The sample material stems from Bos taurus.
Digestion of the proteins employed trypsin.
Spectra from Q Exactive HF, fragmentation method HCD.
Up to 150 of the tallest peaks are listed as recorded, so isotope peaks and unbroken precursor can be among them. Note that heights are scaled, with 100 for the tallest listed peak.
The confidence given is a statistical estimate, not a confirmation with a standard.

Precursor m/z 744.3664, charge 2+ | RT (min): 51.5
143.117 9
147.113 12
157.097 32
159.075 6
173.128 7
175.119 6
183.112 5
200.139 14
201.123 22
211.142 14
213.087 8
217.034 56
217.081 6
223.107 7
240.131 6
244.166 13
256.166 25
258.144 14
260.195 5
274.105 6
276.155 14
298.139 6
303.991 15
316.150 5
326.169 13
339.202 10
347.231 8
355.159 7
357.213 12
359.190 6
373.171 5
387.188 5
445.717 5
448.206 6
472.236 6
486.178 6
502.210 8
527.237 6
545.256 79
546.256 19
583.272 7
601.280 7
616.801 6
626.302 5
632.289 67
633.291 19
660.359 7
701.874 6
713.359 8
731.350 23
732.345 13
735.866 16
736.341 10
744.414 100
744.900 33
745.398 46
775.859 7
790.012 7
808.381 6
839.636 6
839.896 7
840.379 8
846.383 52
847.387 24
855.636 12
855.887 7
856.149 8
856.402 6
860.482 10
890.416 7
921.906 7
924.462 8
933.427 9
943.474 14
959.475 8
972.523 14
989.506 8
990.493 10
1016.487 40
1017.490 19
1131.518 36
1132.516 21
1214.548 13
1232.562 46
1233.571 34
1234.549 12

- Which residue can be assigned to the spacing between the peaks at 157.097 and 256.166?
  For a gap of 99.069, the match is valine (V), with residue mass 99.068.

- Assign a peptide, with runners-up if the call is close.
  GVVTN(deam)GLDVSPGDEK
Estimated confidence: confident
Other contenders: none

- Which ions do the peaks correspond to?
  y1 147.113, y2 276.155, y4 448.206, y5 545.256, y6 632.289, y7 731.350, y8 846.383, y9 959.475, y10 1016.487, y11 1131.518, y12 1232.562, b2 157.097, b3 256.166, b4 357.213, b5 472.236, b10 943.474, y2-18 258.144, y3-18 373.171, y12-18 1214.548, b4-18 339.202, internal VT-28 173.128, internal VT-18 183.112, internal VT 201.123, internal TN(deam) 217.081, internal TN(deam)G 274.105, internal VTN(deam)-18 298.139, internal VTN(deam) 316.150, internal TN(deam)GL 387.188, y5 M+1 546.256, y6 M+1 633.291, y8 M+1 847.387, y10 M+1 1017.490, y11 M+1 1132.516, y12 M+1 1233.571

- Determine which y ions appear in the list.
  y1, y2, y4, y5, y6, y7, y8, y9, y10, y11 and y12.